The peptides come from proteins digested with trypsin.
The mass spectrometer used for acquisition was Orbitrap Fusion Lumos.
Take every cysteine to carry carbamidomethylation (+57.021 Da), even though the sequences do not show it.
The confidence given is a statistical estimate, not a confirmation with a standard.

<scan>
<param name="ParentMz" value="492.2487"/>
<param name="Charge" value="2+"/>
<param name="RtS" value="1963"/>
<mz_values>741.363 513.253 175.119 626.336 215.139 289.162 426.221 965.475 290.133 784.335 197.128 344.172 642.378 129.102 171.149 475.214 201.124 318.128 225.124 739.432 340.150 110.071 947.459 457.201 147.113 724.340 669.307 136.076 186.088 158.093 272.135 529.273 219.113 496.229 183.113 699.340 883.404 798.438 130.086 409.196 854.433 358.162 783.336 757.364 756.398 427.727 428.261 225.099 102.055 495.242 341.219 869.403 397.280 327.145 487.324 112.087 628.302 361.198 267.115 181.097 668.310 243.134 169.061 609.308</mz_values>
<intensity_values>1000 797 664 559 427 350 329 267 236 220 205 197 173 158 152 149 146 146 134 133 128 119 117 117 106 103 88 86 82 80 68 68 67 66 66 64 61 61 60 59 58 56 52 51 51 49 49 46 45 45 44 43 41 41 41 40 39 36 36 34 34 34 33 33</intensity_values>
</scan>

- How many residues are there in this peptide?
  8 residues in total.

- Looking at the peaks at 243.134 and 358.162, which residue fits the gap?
  The interval measures 115.028 and matches asparagine (N) with deamidation, residue mass 115.027.

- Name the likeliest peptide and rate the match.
  ELN(+0.98)LSHNR
ID confidence: 99%

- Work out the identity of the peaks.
  y_6 (741.36) | y_4 (513.25) | y_1 (175.12) | y_5 (626.34) | a_2 (215.14) | y_2 (289.16) | y_3 (426.22) | internal-LS (201.12) | b_2-H2O (225.12) | b_3-H2O (340.15) | immonium H (110.07) | y_6-NH3 (724.34) | y_1-NH3 (158.09) | y_2-NH3 (272.14) | y_4-NH3 (496.23) | internal-LS-H2O (183.11) | y_3-NH3 (409.20) | b_3 (358.16) | y_7(2+) (427.73) | internal-SH (225.10) | a_1 (102.06) | y_4-H2O (495.24) | immonium R-NH3 (112.09) | b_2 (243.13) | y_5-NH3 (609.31)

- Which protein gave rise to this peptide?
  Uncharacterized protein (g.24034, A0A1B6ETI4, Cuerna arida), residues 321 to 328.

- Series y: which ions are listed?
  y1, y2, y3, y4, y5, y6 and y7.

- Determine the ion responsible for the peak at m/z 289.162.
  m/z 289.162, ion y_2, the last 2 residues (NR), charge 1+.